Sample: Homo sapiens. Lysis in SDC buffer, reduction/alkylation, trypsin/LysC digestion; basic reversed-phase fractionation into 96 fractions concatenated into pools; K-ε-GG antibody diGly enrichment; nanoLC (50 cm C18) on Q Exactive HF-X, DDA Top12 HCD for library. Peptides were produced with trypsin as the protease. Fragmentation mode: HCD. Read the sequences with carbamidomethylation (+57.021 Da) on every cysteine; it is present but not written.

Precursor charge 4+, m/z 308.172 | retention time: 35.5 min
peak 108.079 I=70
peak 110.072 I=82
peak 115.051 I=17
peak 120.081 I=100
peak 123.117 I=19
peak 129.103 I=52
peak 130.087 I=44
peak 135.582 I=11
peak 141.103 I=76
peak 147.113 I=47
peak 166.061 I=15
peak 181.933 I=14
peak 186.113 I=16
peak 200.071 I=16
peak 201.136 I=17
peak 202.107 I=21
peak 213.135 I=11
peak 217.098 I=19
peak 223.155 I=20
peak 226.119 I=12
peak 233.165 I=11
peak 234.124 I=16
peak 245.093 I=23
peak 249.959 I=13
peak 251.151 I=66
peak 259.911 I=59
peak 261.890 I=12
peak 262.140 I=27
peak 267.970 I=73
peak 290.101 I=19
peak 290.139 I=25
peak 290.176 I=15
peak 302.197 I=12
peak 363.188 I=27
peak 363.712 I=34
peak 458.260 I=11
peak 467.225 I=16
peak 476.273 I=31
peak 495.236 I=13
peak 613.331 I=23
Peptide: K[GG]NFLHLTDK
Confidence: 0.99
Alternative assignments: nothing close
Monoisotopic mass: 1228.6564 Da | Cleavages seen: 6 of 8 | From protein: Ubiquitin carboxyl-terminal hydrolase 47 (USP47, Q96K76) | Organism: Homo sapiens | Measured neutral mass: 1228.659 Da
Ion assignments:
* 110.072 = imm. H
* 120.081 = imm. F
* 129.103 = y(1)-H2O
* 130.087 = y(1)-NH3
* 147.113 = y(1)
* 262.140 = y(2)
* 363.188 = y(3)
* 363.712 = y(6)^2
* 458.260 = y(4)-H2O
* 467.225 = int HLTD
* 476.273 = y(4)
* 613.331 = y(5)